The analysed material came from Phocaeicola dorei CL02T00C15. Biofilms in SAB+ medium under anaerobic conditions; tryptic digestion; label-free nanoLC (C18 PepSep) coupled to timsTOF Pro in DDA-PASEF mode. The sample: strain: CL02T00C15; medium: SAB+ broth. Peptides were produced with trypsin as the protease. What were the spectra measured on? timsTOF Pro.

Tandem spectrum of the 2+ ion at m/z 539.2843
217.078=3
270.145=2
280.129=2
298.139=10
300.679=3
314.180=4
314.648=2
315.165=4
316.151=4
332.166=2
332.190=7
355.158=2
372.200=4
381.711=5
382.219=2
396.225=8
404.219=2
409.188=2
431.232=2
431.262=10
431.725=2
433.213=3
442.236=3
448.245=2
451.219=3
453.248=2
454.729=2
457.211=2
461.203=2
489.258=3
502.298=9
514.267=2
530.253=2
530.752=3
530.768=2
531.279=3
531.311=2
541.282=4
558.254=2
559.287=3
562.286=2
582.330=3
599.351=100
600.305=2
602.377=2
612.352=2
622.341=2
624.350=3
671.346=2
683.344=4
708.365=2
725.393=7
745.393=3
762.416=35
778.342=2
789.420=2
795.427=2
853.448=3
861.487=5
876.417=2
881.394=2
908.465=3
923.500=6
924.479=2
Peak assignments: y3 (332.190), y4 (431.262), y5 (502.298), y6 (599.351), y7 (762.416), y7^2 (381.711), y8 (861.487), b3 (316.151), y3-H2O (314.180), y3-NH3 (315.165), y6-NH3 (582.330), y7-NH3 (745.393), b3-H2O (298.139), b4-H2O (461.203), b5-H2O (558.254), precursor-NH3^2 (530.768), int. PAVQ (396.225), int. VYPA (431.232), int. PAVQG (453.248)
Proposed sequence: ESVYPAVQGK
Est. probability: 99%
PTMs: none
Formula: C48H76N12O16
Mass error: +3.5 ppm
Precursor neutral mass: 1076.554 Da
Residues whose order the peaks leave open: E1-S2, Q8-K10